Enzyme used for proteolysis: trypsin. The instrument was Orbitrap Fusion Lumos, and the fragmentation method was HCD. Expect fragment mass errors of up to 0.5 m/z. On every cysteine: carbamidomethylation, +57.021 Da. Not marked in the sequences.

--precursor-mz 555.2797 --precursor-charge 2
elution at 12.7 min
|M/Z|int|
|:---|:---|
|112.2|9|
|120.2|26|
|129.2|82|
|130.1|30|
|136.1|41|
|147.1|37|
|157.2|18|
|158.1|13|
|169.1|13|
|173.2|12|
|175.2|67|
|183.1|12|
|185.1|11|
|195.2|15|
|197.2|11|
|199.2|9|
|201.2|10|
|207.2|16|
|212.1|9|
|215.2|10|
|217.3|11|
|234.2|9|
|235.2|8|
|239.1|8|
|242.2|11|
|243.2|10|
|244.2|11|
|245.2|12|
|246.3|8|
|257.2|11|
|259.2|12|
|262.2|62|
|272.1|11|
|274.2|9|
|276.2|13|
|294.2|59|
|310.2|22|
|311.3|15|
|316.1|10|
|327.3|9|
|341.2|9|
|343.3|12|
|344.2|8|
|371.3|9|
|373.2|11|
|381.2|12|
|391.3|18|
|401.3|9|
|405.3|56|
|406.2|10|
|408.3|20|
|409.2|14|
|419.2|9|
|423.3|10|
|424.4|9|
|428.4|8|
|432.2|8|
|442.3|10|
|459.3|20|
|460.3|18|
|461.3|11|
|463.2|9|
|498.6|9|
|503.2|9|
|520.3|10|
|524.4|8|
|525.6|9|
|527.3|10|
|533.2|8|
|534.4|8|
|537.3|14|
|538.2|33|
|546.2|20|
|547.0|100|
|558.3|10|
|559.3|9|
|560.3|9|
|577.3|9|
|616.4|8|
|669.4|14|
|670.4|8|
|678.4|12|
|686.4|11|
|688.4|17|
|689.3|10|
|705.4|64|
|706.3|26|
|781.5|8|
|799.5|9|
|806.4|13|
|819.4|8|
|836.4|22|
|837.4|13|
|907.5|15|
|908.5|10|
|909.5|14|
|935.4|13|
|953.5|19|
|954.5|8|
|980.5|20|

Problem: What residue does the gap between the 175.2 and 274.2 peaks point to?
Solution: The difference is 99.0, which corresponds to valine (V), residue mass 99.1.

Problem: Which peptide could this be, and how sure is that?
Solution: RFQASDMVR [firm]

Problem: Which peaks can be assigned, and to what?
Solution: 120.2: Imm-F, 129.2: a1+, 157.2: y1-H2O+, 175.2: y1+, 257.2: y2-NH3+, 274.2: y2+, 276.2: a2+, 405.3: y3+, 406.2: y3+ iso1, 432.2: b3+, 503.2: b4+ or y4-NH3+, 520.3: y4+, 678.4: y6+, 688.4: b6-NH3+, 689.3: b6-NH3+ iso1, 705.4: b6+, 706.3: b6+ iso1, 806.4: y7+, 819.4: b7-NH3+, 836.4: b7+, 837.4: b7+ iso1, 935.4: b8+, 953.5: y8+, 954.5: y8+ iso1

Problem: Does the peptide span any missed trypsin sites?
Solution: Number missed: 1, directly after R1.